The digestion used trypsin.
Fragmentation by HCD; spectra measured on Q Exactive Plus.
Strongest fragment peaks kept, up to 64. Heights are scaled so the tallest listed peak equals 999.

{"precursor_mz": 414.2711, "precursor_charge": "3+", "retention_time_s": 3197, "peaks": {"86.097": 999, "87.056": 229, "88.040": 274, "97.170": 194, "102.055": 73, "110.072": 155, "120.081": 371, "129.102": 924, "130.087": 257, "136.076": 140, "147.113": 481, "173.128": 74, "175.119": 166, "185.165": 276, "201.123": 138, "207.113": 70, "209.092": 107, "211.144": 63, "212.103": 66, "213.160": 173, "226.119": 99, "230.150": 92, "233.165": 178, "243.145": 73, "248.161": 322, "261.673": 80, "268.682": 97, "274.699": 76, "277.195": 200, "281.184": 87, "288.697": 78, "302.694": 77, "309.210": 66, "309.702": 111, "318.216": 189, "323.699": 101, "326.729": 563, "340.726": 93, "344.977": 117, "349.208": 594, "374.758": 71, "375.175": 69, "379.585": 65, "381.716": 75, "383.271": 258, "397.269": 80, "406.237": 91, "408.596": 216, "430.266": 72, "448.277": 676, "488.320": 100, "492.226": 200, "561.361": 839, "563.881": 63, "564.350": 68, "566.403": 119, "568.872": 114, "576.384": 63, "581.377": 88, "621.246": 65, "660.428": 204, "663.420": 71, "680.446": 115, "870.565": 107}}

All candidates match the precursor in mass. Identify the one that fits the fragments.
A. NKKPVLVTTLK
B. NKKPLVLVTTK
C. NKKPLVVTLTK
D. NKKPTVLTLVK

NKKPLVLVTTK, choice B.

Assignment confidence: very high, 99%
Peak annotations:
ion	m/z
immonium L/I	86.097
y1-H2O	129.102
y5	561.361
y4	448.277
y3	349.208
y1	147.113
y2	248.161
internal-LV-CO	185.165
y1-NH3	130.087
a1	87.056
precursor-NH3(3+)	408.596
y6	660.428
internal-LV	213.160
internal-VT	201.123
b6	680.446
y8	870.565
b9-H2O(2+)	488.320
b2-NH3	226.119
b6(2+)	340.726
y2-H2O	230.150
b5	581.377
y5(2+)	281.184
b7(2+)	397.269
internal-VT-CO	173.128
b2	243.145
y4-H2O	430.266
b6-NH3	663.420
b5-NH3	564.350
y10(2+)	563.881
internal-PL	211.144